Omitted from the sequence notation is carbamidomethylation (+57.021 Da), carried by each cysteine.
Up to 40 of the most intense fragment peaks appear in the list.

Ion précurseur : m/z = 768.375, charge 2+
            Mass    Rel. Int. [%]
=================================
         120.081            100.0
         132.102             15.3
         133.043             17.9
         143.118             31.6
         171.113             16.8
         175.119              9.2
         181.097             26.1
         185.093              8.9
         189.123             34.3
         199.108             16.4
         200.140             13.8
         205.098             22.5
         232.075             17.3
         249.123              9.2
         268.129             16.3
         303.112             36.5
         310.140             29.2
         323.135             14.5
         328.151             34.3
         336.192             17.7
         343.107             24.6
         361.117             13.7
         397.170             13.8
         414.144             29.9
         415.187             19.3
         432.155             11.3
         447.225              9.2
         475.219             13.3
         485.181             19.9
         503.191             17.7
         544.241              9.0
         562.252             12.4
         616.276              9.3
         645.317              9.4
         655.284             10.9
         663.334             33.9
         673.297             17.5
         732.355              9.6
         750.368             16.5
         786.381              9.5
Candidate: EACAALGLSPTEFGI, probability 0.99
Chemical formula: C67H106N16O23S | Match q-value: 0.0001 | Order not shown by the fragments: E1-C3, P10-E12
Ion assignments:
120.08 imm. F
132.10 y1+
133.04 imm. C(cam)
171.11 y2-H2O+
181.10 internal PT-H2O
185.09 internal SP
189.12 y2+
199.11 internal PT
205.10 internal FG
232.08 internal AC
303.11 internal ACA
310.14 internal PTE-H2O
328.15 internal PTE
336.19 y3+
343.11 b3-H2O+
361.12 b3+
414.14 b4-H2O+
432.16 b4+
447.23 y4-H2O+
475.22 internal PTEF
485.18 b5-H2O+
503.19 b5+
616.28 b6+
655.28 b7-H2O+
663.33 y6+
673.30 b7+
732.36 y7-H2O+
750.37 y7+
786.38 b8+

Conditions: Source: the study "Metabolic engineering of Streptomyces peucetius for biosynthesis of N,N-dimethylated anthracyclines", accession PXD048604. Sample from Streptomyces peucetius subsp. caesius. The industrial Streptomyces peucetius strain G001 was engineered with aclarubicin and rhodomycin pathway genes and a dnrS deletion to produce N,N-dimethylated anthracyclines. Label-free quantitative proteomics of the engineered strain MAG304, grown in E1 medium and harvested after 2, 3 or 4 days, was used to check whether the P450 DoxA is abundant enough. The proteins had been digested by trypsin. The measurements used Q Exactive HF as the mass spectrometer and HCD for fragmentation.